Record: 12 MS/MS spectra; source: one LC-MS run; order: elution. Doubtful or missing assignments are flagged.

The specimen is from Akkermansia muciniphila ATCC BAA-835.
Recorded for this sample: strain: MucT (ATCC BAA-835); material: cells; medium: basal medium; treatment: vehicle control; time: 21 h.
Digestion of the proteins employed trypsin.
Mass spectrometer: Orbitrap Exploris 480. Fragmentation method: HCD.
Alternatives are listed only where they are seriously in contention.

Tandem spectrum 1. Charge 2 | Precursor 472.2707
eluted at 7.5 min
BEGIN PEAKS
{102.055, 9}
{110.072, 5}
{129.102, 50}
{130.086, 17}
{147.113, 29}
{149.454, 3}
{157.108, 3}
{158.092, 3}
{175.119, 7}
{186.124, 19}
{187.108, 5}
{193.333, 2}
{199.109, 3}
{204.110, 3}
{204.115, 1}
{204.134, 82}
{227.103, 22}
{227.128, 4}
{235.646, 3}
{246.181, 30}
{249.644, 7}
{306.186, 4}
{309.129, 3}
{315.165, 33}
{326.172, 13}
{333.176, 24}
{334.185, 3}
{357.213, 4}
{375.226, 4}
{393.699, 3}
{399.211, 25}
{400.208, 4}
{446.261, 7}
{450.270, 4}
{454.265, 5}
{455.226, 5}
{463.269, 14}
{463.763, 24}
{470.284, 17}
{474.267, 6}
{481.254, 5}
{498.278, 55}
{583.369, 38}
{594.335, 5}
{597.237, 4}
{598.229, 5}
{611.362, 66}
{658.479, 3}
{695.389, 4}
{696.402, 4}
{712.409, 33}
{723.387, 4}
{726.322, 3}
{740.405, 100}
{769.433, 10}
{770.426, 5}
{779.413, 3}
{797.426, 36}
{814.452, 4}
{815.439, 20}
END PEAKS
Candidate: RNQVIEGK, confident
Modifications: none
Calculated mass: 942.5247 Da
Precursor mass error: +2.3 ppm
Peak identities: 102.055 E immonium | 129.102 y1-H2O | 130.086 y1-NH3 | 147.113 y1 | 186.124 y2-H2O | 187.108 y2-NH3 | 204.134 y2 | 249.644 b4++ | 306.186 b5++ | 315.165 y3-H2O | 333.176 y3 | 399.211 b3 | 446.261 y4 | 463.269 parent-H2O++ | 470.284 a4 | 481.254 b4-NH3 | 498.278 b4 | 583.369 a5 | 594.335 b5-NH3 | 611.362 b5 | 712.409 a6 | 740.405 b6 | 769.433 a7 | 779.413 b7-H2O | 797.426 b7

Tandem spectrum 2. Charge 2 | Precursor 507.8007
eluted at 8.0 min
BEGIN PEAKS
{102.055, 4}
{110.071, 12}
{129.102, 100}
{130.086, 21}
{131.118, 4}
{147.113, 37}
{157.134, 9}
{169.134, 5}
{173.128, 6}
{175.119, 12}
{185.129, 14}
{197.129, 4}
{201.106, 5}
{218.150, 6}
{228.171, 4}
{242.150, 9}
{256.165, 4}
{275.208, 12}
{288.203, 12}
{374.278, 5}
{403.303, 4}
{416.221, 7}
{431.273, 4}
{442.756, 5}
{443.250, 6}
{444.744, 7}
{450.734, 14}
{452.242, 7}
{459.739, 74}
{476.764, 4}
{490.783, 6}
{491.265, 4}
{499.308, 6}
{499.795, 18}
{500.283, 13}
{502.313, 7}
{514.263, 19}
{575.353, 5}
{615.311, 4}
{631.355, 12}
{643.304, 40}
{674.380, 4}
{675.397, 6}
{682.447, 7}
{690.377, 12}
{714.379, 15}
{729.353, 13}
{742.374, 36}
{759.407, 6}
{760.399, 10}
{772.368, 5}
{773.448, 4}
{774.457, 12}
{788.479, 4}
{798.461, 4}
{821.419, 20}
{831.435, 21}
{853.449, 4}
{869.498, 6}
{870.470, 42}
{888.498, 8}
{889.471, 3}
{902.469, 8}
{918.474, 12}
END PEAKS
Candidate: LQVKQAEAK, probable
Modifications: none
Calculated mass: 1013.5869 Da
Precursor mass error: -0.1 ppm
Peak identities: 102.055 E immonium | 129.102 y1-H2O | 130.086 y1-NH3 | 147.113 y1 | 201.106 y4-NH3++ | 218.150 y2 | 242.150 b2 | 674.380 y6 | 773.448 y7

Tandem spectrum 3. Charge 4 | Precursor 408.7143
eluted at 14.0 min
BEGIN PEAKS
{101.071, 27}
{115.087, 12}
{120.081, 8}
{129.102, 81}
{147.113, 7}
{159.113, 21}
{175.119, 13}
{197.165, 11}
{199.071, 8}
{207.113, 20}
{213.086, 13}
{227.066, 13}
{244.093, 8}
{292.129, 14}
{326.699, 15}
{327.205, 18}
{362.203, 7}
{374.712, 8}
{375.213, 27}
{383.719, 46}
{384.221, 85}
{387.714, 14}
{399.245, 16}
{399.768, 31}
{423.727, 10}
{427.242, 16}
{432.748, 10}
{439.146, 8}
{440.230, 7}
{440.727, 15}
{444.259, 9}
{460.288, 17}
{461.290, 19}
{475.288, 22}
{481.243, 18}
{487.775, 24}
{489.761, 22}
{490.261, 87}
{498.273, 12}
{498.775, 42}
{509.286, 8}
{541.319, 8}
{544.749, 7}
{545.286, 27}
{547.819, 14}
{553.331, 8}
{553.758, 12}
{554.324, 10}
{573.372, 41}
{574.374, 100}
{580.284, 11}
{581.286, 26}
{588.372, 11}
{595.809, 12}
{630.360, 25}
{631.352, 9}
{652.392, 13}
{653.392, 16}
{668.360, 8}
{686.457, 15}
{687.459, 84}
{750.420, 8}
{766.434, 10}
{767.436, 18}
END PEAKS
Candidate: AAEGLTDSIAERDRK, probable
Modifications: none
Calculated mass: 1630.8275 Da
Precursor mass error: +0.4 ppm
Peak identities: 115.087 a2 | 129.102 y1-H2O | 147.113 y1 | 387.714 y6++ | 444.259 y7++ | 487.775 y8++ | 545.286 y9++ | 595.809 y10++

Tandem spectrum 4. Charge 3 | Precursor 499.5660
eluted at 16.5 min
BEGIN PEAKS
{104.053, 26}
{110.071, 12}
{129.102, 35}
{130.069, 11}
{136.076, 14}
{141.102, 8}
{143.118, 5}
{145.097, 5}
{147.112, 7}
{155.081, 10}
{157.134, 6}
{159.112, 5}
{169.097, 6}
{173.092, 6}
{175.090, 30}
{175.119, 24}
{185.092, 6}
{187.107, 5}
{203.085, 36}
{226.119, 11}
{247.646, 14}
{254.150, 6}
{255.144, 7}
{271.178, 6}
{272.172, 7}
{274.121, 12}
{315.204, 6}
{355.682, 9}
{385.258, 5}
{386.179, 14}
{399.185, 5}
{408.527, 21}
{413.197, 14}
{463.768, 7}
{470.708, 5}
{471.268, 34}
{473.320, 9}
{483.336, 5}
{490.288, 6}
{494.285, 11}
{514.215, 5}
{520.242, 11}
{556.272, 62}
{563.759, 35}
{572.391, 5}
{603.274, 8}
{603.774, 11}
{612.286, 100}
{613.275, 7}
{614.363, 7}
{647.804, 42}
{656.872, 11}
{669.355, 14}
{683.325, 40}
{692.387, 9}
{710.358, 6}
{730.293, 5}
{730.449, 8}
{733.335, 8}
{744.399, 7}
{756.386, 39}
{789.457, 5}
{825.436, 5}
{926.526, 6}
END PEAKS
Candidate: MAAPSVDDTDYRR, confident
Modifications: none
Calculated mass: 1495.6725 Da
Precursor mass error: +2.4 ppm
Peak identities: 104.053 M immonium | 136.076 Y immonium | 141.102 internal AP-CO | 159.112 internal SV-CO | 169.097 internal AP | 175.090 a2 | 175.119 y1 | 185.092 internal PS | 187.107 internal SV | 203.085 b2 | 247.646 y3++ | 274.121 b3 | 355.682 y5++ | 399.185 internal PSVD | 408.527 y10+++ | 413.197 y6++ | 470.708 y7++ | 494.285 y3 | 514.215 internal PSVDD | 520.242 y8++ | 563.759 y9++ | 603.774 y10-NH3++ | 612.286 y10++ | 647.804 y11++ | 683.325 y12++ | 710.358 y5

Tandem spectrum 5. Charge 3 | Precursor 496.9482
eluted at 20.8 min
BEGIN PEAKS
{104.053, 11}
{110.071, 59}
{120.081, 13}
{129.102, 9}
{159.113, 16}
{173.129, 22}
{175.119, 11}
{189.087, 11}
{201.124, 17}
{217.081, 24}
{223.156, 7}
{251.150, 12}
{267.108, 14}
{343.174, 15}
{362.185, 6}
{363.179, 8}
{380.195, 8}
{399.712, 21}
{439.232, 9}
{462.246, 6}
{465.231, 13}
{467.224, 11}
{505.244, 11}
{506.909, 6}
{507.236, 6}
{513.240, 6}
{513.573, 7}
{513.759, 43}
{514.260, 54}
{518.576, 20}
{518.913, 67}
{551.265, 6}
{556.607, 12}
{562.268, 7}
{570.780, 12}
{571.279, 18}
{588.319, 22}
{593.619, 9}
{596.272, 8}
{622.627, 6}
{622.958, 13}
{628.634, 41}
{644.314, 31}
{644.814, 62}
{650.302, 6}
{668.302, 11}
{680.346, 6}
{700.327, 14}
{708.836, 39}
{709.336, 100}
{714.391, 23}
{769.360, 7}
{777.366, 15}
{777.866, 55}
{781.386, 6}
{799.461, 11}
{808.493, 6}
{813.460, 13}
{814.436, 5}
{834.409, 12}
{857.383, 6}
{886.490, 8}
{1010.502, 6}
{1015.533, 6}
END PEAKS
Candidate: SLLPAGHVGPGTVQR, probable
Modifications: none
Calculated mass: 1487.8209 Da
Precursor mass error: +1.3 ppm
Peak identities: 110.071 H immonium | 173.129 a2 | 175.119 y1 | 201.124 b2 | 588.319 y12++ | 714.391 y7 | 813.460 y8

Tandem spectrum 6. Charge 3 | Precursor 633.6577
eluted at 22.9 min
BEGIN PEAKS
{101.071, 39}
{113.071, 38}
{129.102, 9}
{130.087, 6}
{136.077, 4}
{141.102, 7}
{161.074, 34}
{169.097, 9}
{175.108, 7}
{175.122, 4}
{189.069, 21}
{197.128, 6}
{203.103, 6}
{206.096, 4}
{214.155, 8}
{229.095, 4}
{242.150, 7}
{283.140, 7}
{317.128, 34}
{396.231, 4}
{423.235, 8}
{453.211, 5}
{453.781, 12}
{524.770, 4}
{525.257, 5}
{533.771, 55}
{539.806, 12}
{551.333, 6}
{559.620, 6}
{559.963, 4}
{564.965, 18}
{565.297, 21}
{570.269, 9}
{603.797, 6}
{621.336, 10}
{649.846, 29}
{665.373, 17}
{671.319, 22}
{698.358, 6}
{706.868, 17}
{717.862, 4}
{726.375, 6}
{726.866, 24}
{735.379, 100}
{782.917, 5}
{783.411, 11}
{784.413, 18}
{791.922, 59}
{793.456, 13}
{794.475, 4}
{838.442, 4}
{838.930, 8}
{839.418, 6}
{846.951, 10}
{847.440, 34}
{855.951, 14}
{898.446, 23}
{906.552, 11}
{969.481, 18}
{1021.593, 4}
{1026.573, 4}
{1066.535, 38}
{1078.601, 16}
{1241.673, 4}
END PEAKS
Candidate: GMQLGNGYGDLKNKTFR, confident
Modifications: none
Calculated mass: 1897.9469 Da
Precursor mass error: +2.3 ppm
Peak identities: 101.071 Q immonium | 136.077 Y immonium | 161.074 a2 | 189.069 b2 | 214.155 internal QL-CO | 229.095 internal GNG | 242.150 internal QL | 317.128 b3 | 423.235 y3 | 453.781 y7++ | 539.806 y9++ | 551.333 y4 | 621.336 y10++ | 649.846 y11++ | 665.373 y5 | 698.358 y12-NH3++ | 706.868 y12++ | 726.375 y13-H2O++ | 726.866 y13-NH3++ | 735.379 y13++ | 782.917 y14-H2O++ | 783.411 y14-NH3++ | 791.922 y14++ | 846.951 y15-H2O++ | 847.440 y15-NH3++ | 855.951 y15++ | 906.552 y7 | 1078.601 y9 | 1241.673 y10

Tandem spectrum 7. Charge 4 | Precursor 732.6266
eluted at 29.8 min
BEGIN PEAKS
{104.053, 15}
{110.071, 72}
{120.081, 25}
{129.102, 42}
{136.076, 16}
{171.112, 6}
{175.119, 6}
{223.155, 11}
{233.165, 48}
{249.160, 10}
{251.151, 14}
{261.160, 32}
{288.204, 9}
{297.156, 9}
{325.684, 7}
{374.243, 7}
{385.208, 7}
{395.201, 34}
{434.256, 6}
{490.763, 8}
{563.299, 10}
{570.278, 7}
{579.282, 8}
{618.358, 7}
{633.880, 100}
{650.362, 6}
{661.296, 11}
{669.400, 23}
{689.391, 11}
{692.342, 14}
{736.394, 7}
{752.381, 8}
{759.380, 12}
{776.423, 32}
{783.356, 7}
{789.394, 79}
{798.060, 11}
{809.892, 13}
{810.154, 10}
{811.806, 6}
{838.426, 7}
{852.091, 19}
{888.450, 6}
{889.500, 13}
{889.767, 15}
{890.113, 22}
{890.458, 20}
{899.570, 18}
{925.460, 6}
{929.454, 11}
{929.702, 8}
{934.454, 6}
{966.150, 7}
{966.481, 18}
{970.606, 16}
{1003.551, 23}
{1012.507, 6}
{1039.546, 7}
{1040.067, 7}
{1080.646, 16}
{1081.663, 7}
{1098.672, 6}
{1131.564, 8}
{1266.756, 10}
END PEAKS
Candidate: IFLYDTTLRDGAQSEDVNLSATDKVR, probable
Modifications: none
Calculated mass: 2926.4672 Da
Precursor mass error: +3.4 ppm
Peak identities: 120.081 F immonium | 136.076 Y immonium | 175.119 y1 | 233.165 a2 | 261.160 b2 | 374.243 b3 | 618.358 y5 | 689.391 y6 | 759.380 y21+++ | 776.423 y7 | 852.091 y23+++ | 889.500 y8 | 889.767 y24+++ | 1003.551 y9
Likely co-fragmented peptide: GAAPAQAGKLLAELR [z=2] - 288.204 y2 | 297.156 b4 | 899.570 y8 | 970.606 y9 | 1266.756 y12

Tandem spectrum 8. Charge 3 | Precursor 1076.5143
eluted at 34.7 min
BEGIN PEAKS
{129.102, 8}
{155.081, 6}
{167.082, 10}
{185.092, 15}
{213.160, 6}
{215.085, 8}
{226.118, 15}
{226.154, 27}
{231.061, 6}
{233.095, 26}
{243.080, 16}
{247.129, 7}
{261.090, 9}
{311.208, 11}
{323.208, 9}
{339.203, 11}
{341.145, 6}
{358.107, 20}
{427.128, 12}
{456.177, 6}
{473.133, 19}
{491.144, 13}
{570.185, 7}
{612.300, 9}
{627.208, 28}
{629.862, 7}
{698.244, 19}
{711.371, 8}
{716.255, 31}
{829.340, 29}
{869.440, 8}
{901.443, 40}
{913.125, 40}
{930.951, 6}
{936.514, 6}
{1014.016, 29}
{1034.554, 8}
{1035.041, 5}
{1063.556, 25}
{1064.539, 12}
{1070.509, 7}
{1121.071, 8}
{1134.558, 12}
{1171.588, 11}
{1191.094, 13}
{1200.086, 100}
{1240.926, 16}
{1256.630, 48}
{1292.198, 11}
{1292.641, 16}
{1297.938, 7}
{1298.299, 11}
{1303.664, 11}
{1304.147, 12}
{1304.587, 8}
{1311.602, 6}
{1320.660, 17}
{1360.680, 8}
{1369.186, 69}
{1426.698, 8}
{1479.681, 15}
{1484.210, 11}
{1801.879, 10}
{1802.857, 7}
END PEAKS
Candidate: EMDDPGAIGTDVPKPPKPAPARSDDFFEDI, probable
Modifications: none
Calculated mass: 3226.5129 Da
Precursor mass error: +2.5 ppm
Peak identities: 155.081 internal PG | 226.118 internal PGA | 226.154 internal PK | 231.061 internal DD | 233.095 a2 | 243.080 b2-H2O | 247.129 y2 | 261.090 b2 | 323.208 internal PKP | 339.203 internal PGAI | 341.145 internal DPGA | 358.107 b3-H2O | 473.133 b4-H2O | 491.144 b4 | 570.185 b5-H2O | 627.208 b6-H2O | 698.244 b7-H2O | 716.255 b7 | 829.340 b8 | 901.443 y16++ | 1014.016 y18++ | 1063.556 y19++ | 1070.509 parent-H2O+++ | 1121.071 b22++ | 1171.588 y21++ | 1191.094 y22-H2O++ | 1200.086 y22++ | 1256.630 y23++ | 1311.602 y11 | 1320.660 y25++ | 1360.680 y26-NH3++ | 1369.186 y26++ | 1426.698 b27++ | 1479.681 y13 | 1484.210 y28++ | 1801.879 y16

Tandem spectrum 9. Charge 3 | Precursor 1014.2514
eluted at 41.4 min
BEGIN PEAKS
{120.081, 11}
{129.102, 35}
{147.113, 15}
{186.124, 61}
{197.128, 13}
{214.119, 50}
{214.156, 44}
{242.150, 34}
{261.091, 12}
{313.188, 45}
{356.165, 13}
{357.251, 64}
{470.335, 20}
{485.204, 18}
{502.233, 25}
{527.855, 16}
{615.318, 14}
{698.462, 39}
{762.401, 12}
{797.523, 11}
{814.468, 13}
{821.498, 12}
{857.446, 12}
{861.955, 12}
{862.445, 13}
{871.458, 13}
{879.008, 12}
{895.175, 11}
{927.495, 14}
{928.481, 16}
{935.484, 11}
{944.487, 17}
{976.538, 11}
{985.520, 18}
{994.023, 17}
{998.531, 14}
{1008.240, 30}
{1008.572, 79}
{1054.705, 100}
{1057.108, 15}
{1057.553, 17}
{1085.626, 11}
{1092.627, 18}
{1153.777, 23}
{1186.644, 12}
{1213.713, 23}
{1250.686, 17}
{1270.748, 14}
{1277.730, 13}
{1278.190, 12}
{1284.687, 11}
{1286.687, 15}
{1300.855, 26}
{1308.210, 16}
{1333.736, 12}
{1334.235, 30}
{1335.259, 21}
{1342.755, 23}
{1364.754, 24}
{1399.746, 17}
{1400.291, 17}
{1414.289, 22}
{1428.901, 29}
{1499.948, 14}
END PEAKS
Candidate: QIMELGAKDAKVDAAAGAFVPFKLVLPLK, confident
Modifications: none
Calculated mass: 3039.7195 Da
Precursor mass error: +4.2 ppm
Peak identities: 120.081 F immonium | 129.102 y1-H2O | 147.113 y1 | 197.128 internal VP | 214.119 internal AAA | 214.156 a2 | 242.150 b2 | 261.091 internal ME | 356.165 b3-NH3 | 357.251 y3 | 470.335 y4 | 485.204 b4-NH3 | 502.233 b4 | 527.855 y9++ | 615.318 b5 | 698.462 internal PFKLVL | 762.401 b15-H2O++ | 821.498 y16++ | 861.955 b18-H2O++ | 862.445 b18-NH3++ | 871.458 b8 | 879.008 y17++ | 935.484 b19-H2O++ | 944.487 b19++ | 985.520 b20-NH3++ | 994.023 b20++ | 1008.240 parent-H2O+++ | 1008.572 parent-NH3+++ | 1054.705 y9 | 1057.553 b10 | 1085.626 y21++ | 1153.777 y10 | 1213.713 y24++ | 1284.687 b12 | 1300.855 y11 | 1333.736 b26-H2O++ | 1334.235 b26-NH3++ | 1342.755 b26++ | 1399.746 b13 | 1400.291 y27++ | 1428.901 y13 | 1499.948 y14

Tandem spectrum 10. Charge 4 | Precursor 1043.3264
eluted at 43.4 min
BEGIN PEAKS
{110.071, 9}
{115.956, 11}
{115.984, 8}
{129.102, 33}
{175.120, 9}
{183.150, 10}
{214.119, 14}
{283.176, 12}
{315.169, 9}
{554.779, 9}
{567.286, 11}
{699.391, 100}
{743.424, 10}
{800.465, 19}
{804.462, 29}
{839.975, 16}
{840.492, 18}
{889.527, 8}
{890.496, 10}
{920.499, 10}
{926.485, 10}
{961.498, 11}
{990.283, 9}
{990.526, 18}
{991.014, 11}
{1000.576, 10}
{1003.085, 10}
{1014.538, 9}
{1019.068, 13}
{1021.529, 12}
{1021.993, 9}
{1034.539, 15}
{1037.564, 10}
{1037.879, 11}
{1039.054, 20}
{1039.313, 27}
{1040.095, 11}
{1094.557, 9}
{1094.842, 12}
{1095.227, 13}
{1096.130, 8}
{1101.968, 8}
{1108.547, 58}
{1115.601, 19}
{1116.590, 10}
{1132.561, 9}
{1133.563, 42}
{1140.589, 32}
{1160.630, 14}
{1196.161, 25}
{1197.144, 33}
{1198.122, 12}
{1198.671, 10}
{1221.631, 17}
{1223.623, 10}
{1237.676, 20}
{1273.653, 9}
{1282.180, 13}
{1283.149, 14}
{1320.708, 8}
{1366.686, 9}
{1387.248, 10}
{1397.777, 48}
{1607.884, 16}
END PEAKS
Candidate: VNTFDQYAKDIALATKAESVNIVAPIPGKDTVGIEIVNR, probable
Modifications: none
Calculated mass: 4169.2372 Da
Precursor mass error: +9.4 ppm
Peak identities: 175.120 y1 | 214.119 b2 | 283.176 internal PGK | 315.169 b3 | 699.391 y13++ | 800.465 y7 | 804.462 y15++ | 839.975 y16++ | 840.492 y24+++ | 889.527 y17++ | 990.526 b18++ | 1000.576 y9 | 1003.085 y19++ | 1039.054 parent-NH3++++ | 1039.313 parent-NH3++++ M+1 | 1096.130 y21++ | 1115.601 y10 | 1140.589 b21++ | 1160.630 y22++ | 1196.161 y23++ | 1197.144 b22++ | 1198.671 y34+++ | 1273.653 b24-NH3++ | 1282.180 b24++ | 1366.686 b12 | 1387.248 b26++ | 1397.777 y13 | 1607.884 y15

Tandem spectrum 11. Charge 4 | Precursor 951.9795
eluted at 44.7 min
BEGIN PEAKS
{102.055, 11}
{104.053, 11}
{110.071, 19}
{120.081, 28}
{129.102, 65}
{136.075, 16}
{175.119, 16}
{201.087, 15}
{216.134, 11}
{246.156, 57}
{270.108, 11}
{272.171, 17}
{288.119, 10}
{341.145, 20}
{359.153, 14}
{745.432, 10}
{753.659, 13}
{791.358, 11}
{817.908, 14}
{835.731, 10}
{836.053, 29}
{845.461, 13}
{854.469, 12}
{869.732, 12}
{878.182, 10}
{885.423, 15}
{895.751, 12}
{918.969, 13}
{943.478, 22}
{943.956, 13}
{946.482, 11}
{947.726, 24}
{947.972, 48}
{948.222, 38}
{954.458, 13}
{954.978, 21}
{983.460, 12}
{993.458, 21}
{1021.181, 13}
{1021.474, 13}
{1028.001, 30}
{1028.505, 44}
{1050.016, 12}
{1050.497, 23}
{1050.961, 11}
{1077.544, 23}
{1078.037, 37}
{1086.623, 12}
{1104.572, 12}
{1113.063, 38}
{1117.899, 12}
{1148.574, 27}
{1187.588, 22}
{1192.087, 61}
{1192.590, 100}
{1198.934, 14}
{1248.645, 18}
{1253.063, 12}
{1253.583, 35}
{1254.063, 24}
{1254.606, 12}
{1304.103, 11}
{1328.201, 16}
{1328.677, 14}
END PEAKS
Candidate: KFNLEIIDILTPDGHINCPEVPELHGMDRFDAR, possible
Peak identities: 102.055 E immonium | 104.053 M immonium | 110.071 H immonium | 120.081 F immonium | 175.119 y1 | 246.156 y2 | 745.432 b6 | 835.731 y22+++ | 845.461 b15-NH3++ | 947.726 parent-NH3++++ | 947.972 parent-NH3++++ M+1 | 948.222 parent-NH3++++ M+2 | 993.458 y17++ | 1086.623 b9 | 1253.063 y22++

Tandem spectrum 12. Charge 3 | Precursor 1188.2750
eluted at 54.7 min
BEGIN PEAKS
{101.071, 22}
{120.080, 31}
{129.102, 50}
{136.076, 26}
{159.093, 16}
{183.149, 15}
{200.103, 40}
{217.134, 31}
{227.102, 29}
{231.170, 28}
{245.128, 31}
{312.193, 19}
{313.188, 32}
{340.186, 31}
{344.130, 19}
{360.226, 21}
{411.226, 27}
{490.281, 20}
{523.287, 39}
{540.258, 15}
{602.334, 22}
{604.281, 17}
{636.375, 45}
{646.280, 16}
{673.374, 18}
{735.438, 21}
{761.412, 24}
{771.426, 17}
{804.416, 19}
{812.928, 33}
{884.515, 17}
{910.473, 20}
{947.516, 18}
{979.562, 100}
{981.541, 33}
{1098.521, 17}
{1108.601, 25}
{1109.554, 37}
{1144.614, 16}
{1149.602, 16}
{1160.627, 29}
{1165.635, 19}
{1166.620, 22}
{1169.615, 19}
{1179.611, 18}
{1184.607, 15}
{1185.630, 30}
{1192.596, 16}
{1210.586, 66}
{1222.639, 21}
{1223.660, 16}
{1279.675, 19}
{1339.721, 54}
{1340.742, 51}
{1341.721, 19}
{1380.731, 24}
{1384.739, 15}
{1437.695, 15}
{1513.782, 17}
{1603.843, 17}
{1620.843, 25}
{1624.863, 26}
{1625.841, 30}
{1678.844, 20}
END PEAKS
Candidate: ASMKLAAGCYTLPEIAPMDFLPGDREELIAQLV, possible
Peak identities: 101.071 Q immonium | 120.080 F immonium | 136.076 Y immonium | 231.170 y2 | 540.258 b11-H2O++ | 602.334 b6 | 673.374 b7 | 1185.630 y10 | 1192.596 b12-H2O | 1210.586 b12 | 1339.721 y12 | 1620.843 b16